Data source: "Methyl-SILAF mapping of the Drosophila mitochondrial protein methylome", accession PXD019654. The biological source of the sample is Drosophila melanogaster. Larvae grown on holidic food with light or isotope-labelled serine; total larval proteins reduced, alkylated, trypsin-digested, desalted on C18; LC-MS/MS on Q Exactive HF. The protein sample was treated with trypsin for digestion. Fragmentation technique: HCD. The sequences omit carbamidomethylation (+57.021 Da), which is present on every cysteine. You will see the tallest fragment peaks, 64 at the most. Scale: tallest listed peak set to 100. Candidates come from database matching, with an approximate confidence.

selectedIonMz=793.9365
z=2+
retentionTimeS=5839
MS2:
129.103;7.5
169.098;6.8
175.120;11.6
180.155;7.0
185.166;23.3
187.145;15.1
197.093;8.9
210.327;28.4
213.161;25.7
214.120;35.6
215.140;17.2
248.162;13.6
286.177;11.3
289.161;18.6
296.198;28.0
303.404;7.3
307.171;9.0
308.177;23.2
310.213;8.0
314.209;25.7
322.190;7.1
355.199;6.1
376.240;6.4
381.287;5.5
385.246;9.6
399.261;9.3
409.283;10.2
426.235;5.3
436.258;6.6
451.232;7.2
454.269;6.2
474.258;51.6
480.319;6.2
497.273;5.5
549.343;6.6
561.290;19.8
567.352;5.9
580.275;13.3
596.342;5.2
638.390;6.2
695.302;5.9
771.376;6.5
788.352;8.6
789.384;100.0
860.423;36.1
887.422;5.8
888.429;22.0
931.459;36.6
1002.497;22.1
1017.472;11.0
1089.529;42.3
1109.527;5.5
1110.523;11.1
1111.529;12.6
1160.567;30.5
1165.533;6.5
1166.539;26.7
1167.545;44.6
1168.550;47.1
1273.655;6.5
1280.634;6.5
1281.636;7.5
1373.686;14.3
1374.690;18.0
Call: VLTLASAAAPMSPETK
Reliability: highly likely
Runners-up: -
Formula: C69H119N17O23S; Calculated monoisotopic mass: 1585.8385 Da; Precursor error: +12.5 ppm; Cleavages seen: 11 of 15; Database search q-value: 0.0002; Protein's organism: Drosophila melanogaster; Residues the ladder does not order: V1-L2, P10-M11, P13-E14, T15-K16
Fragment assignments:
| m/z | ion |
|---|---|
| 789.384 | y(7) |
| 474.258 | y(4) |
| 1089.529 | y(11) |
| 931.459 | y(9) |
| 860.423 | y(8) |
| 214.120 | internal-AAA |
| 1160.567 | y(12) |
| 296.198 | b(3)-H2O |
| 213.161 | b(2) |
| 314.209 | b(3) |
| 185.166 | a(2) |
| 1002.497 | y(10) |
| 561.290 | y(5) |
| 1374.690 | y(14) |
| 215.140 | internal-LT |
| 187.145 | internal-LT-CO |
| 248.162 | y(2) |
| 286.177 | internal-TLA |
| 409.283 | b(4)-H2O |
| 399.261 | internal-LTLA |
| 129.103 | y(1)-H2O |
| 169.098 | internal-AP |
| 771.376 | y(7)-H2O |
| 1273.655 | y(13) |
| 480.319 | b(5)-H2O |
| 638.390 | b(7)-H2O |
| 567.352 | b(6)-H2O |